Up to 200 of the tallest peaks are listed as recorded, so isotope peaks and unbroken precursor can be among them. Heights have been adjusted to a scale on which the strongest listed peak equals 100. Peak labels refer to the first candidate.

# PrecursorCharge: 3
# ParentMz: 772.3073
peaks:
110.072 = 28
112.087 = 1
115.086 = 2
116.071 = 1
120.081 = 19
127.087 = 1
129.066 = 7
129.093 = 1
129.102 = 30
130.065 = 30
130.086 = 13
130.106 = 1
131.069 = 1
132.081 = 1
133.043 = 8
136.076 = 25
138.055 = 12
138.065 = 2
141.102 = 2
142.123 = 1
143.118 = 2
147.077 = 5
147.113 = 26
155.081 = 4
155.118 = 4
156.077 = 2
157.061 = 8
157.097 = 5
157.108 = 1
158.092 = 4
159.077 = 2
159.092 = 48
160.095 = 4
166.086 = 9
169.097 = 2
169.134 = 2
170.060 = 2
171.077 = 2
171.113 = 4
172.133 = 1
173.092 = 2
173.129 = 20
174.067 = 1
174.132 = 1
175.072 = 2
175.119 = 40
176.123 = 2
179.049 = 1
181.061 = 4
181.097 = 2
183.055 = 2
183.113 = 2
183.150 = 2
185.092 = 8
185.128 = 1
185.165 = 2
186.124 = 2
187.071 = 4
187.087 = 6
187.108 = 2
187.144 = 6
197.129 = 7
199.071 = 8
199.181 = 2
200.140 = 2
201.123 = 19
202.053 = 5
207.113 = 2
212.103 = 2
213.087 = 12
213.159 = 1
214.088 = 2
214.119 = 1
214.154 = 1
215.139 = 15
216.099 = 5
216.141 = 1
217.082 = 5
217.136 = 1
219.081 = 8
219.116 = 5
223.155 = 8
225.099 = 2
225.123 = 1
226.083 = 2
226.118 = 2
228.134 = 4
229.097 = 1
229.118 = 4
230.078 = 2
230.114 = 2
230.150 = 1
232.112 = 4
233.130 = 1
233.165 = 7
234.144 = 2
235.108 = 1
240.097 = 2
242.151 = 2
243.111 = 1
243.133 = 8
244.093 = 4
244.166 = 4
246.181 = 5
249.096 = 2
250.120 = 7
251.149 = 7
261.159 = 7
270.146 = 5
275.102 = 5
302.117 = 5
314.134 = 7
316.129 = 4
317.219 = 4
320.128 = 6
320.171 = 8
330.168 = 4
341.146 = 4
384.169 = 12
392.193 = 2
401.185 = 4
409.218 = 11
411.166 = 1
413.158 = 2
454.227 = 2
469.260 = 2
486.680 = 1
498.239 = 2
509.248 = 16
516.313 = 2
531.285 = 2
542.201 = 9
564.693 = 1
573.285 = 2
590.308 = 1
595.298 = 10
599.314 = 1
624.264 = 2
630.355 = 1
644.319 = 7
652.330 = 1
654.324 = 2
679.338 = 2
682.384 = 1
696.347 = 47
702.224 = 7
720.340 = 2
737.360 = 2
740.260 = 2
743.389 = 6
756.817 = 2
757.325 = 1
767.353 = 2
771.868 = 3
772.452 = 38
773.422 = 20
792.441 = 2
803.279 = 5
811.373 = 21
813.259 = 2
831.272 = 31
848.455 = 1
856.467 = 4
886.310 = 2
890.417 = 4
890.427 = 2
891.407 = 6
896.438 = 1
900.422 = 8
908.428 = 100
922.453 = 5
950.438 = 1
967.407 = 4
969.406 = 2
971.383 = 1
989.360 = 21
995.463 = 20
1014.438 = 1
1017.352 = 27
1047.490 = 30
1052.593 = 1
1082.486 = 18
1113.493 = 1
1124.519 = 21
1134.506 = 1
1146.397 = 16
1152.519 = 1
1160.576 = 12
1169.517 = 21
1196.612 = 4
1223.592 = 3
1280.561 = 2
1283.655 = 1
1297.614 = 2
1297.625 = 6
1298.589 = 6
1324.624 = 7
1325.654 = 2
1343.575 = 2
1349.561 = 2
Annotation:
110.072: imm H
112.087: imm R-NH3
120.081: imm F
133.043: imm C(cam)
147.077: int SS-CO
157.061: int SS-H2O
157.097: int SP-CO
157.108: y1-H2O
158.092: y1-NH3
159.092: imm W
160.095: imm W isotope
175.072: int SS
175.119: y1
176.123: y1 isotope
185.092: int SP
199.071: int ES-H2O
207.113: int SF-CO
213.087: int PD
214.088: int PD isotope
217.082: int ES
225.099: int SH
235.108: int SF
314.134: int PDT
316.129: int EW
392.193: y3-NH3
409.218: y3
413.158: b4
498.239: y8++
542.201: b5
564.693: b9-H2O++
595.298: y4
696.347: y5
702.224: b6
803.279: a7
811.373: y6
813.259: b7-H2O
831.272: b7
890.417: y7-H2O
891.407: y7-NH3
908.428: y7
989.360: a8
995.463: y8
1017.352: b8
1082.486: y9
1146.397: b9
1169.517: y10
1280.561: y11-H2O
Sequence: MGSHEC[Carbamidomethyl]EWESSSPDTWSFR (prob. 0.99)
PTMs: carbamidomethylation on C6
Precursor mass error: -2.4 ppm
Intensity explained: 45%
Taxon: Spodoptera frugiperda
Precursor neutral mass: 2313.900 Da
Termini: one end was not made by the enzyme

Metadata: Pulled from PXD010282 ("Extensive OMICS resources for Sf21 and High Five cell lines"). Organisms in this study: Spodoptera frugiperda and Trichoplusia ni. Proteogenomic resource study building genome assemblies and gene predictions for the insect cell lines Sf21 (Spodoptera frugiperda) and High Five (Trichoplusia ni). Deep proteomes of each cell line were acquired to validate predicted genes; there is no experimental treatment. Sample conditions: strain: Sf21; material: cells; extract: tryptic peptides, high pH reversed-phase prefractionated; method: MaxQuant Andromeda peak list, HCD FTMS. For digestion, trypsin was used. These are deconvoluted peaks, so an ion of higher charge, the precursor included, can appear at its 1+ m/z.